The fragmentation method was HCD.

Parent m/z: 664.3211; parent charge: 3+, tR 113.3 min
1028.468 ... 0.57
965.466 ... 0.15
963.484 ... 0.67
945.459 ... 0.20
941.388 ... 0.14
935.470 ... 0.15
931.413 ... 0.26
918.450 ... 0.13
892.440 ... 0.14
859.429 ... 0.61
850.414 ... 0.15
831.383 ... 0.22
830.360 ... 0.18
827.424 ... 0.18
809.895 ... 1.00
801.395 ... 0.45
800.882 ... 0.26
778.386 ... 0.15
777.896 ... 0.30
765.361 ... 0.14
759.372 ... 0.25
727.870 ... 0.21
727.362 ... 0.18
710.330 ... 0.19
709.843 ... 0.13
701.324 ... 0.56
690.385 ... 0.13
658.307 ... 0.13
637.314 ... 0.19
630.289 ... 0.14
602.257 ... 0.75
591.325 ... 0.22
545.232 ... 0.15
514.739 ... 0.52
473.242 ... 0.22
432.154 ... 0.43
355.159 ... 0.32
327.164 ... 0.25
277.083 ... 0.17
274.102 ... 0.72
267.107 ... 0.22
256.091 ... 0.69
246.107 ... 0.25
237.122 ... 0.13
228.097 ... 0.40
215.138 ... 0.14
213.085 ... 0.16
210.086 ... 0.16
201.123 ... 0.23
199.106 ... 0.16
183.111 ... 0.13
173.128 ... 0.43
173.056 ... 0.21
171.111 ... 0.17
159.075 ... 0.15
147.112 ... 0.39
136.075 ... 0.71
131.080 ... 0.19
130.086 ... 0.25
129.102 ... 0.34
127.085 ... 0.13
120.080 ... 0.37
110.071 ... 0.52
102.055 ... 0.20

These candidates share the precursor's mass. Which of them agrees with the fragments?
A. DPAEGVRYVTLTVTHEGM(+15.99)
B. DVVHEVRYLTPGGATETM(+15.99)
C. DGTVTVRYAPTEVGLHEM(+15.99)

C
Number of matched b and y ions: 1 for A, 0 for B and 16 for C.

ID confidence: 99%
Labelled peaks: 102.055 -> E immonium; 110.071 -> H immonium; 131.080 -> internal-GT-CO; 136.075 -> Y immonium; 159.075 -> internal-GT; 171.111 -> internal-GL; 173.056 -> b2; 173.128 -> internal-TV-CO; 183.111 -> internal-TV-H2O; 199.106 -> internal-PT; 201.123 -> internal-TV; 246.107 -> a3; 256.091 -> b3-H2O; 267.107 -> internal-HE; 274.102 -> b3; 277.083 -> y2-H2O; 355.159 -> b4-H2O; 432.154 -> y3; 473.242 -> b9-H2O²⁺; 514.739 -> y9²⁺; 545.232 -> y4; 602.257 -> y5; 658.307 -> parent-H2O³⁺; 701.324 -> y6; 709.843 -> y12²⁺; 759.372 -> y13²⁺; 777.896 -> y14-CH4SO²⁺; 800.882 -> y14-H2O²⁺; 809.895 -> y14²⁺; 827.424 -> y15-CH4SO²⁺; 830.360 -> y7; 850.414 -> y15-H2O²⁺; 859.429 -> y15²⁺; 892.440 -> b8; 931.413 -> y8; 963.484 -> b9; 1028.468 -> y9